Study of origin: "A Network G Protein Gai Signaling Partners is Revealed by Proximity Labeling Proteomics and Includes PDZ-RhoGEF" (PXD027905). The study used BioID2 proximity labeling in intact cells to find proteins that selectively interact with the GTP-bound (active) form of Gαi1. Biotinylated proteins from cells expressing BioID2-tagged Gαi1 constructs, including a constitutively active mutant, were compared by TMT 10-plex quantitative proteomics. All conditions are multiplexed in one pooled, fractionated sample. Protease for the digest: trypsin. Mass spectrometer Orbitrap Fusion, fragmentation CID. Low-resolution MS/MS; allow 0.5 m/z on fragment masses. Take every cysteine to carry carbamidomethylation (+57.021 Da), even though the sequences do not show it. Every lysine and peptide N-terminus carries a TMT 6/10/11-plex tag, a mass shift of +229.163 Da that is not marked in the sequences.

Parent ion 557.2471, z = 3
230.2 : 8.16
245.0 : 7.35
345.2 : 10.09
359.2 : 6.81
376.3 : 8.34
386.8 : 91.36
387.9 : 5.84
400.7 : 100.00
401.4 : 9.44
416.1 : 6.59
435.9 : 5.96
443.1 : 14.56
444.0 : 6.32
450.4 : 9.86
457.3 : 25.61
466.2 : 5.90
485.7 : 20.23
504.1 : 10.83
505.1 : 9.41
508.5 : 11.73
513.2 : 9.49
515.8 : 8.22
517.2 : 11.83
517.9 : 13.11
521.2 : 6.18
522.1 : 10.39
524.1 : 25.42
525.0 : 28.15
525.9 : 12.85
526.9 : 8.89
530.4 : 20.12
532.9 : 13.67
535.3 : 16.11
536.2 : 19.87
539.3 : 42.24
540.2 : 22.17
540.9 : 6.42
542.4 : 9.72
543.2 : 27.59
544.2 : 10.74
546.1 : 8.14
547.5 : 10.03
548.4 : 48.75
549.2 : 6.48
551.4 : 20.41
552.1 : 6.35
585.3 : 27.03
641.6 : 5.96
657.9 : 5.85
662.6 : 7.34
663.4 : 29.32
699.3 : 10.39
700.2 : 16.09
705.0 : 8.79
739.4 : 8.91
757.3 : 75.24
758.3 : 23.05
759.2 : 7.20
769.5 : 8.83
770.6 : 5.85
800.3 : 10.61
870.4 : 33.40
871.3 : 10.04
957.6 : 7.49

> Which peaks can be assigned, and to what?
y4: 585.3
y5: 700.2
y6: 757.3
y7: 870.4
y7++: 435.9
y9++: 532.9
b1: 359.2
b4: 663.4
b5: 800.3
b5++: 400.7
b6++: 457.3
b7++: 485.7
b8++: 543.2
b10++: 705.0
y2-NH3: 245.0
prec-H2O+++: 551.4
y6 13C: 758.3
y7 13C: 871.3

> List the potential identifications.
ESCGHLGDCYSR (0.99)

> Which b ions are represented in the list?
b1, b4, b5, b6, b7, b8 and b10.